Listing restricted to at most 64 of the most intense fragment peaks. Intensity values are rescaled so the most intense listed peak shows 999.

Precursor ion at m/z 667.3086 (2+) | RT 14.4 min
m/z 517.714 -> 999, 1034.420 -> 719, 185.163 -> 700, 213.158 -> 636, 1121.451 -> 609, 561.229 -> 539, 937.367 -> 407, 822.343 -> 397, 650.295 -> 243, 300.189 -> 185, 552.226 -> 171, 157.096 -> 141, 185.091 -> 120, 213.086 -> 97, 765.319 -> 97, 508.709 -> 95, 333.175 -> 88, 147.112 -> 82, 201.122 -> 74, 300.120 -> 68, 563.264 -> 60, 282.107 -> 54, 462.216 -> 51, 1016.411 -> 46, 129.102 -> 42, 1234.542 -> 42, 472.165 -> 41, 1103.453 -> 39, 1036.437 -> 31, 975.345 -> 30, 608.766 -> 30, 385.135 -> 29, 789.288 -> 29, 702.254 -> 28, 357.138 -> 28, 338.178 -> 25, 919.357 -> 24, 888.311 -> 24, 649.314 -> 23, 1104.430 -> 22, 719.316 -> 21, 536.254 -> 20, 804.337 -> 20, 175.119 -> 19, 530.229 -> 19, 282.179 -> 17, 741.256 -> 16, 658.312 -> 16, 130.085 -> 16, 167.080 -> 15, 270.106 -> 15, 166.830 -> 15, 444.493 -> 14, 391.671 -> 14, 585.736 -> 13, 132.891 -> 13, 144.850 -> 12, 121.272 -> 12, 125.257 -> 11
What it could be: {"VLSPDGN(deam)STEGEK": "99%"}
Modified residues: deamidation on N7
Elemental formula: C54H88N14O25
Error: -1.4 ppm
Explained intensity: 92%
Backbone bonds with an ion: 11 of 12
Stretches of unproven order: G11-E12
Marked peaks: {"129.10": "y1-H2O+", "130.09": "y1-NH3+", "147.11": "y1+", "157.10": "internal SP-CO", "167.08": "internal SP-H2O", "185.09": "internal SP", "185.16": "a2+", "201.12": "internal LS", "213.09": "internal PD", "213.16": "b2+", "270.11": "internal PDG", "282.18": "b3-H2O+", "300.19": "b3+", "333.18": "y3+", "357.14": "internal SPDG", "385.14": "internal PDGN(deam)", "462.22": "y4+", "472.17": "internal PDGN(deam)S", "508.71": "y10-H2O++", "517.71": "y10++", "552.23": "y11-H2O++", "561.23": "y11++", "563.26": "y5+", "608.77": "y12-H2O++", "650.30": "y6+", "765.32": "y7+", "804.34": "y8-H2O+", "822.34": "y8+", "919.36": "y9-H2O+", "937.37": "y9+", "1016.41": "y10-H2O+", "1034.42": "y10+", "1104.43": "y11-NH3+", "1121.45": "y11+", "1234.54": "y12+"}

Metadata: Enzymatic digestion was performed using trypsin. Fragmentation was carried out by HCD, with Orbitrap Exploris 480 as the instrument.